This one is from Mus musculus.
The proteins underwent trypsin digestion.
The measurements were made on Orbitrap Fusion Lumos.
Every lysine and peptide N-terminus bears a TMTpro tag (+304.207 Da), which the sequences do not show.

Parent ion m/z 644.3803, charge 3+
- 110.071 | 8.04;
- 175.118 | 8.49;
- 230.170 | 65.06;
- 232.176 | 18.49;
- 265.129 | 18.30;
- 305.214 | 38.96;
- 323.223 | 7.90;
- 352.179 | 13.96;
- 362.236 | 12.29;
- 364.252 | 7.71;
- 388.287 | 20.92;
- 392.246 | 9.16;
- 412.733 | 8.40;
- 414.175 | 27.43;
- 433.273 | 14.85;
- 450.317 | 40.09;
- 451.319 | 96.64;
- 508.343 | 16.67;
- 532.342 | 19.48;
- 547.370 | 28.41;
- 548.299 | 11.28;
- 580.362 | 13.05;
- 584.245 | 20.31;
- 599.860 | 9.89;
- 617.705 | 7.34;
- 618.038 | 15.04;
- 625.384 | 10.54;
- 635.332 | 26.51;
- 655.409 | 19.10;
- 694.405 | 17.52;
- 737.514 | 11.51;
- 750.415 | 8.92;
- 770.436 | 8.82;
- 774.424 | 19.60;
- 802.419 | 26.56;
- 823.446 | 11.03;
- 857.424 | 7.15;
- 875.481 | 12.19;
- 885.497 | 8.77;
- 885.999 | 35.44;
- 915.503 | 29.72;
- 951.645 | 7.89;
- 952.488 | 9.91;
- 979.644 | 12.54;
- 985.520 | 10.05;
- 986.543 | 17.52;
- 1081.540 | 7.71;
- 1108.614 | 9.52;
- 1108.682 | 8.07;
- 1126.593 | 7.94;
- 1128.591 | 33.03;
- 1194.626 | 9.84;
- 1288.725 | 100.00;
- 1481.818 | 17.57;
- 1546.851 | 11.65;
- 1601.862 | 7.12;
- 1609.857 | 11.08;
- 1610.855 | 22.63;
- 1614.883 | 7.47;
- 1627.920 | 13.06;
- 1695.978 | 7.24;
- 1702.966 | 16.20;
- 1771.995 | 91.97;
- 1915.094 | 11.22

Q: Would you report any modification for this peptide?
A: No, nothing to report.

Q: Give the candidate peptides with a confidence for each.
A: KLEEENEK (0.99)

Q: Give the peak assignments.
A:
| m/z | ion |
|---|---|
| 451.32 | y(1) |
| 305.21 | tag ion |
| 694.41 | y(3) |
| 580.36 | y(2) |
| 979.64 | b(3) |
| 737.51 | b(1) |
| 823.45 | y(4) |
| 952.49 | y(5) |
| 1194.63 | y(7) |
| 1108.68 | b(4) |
| 951.65 | a(3) |
| 1081.54 | y(6) |

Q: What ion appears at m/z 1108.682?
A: m/z: 1108.682 | Ion: b(4) | Description: the first 4 residues (KLEE), charge 1+

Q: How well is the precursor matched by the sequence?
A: The calculated m/z equals 644.3804; accordingly, the error equals -0.1 ppm.

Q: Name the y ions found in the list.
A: y1, y2, y3, y4, y5, y6 and y7.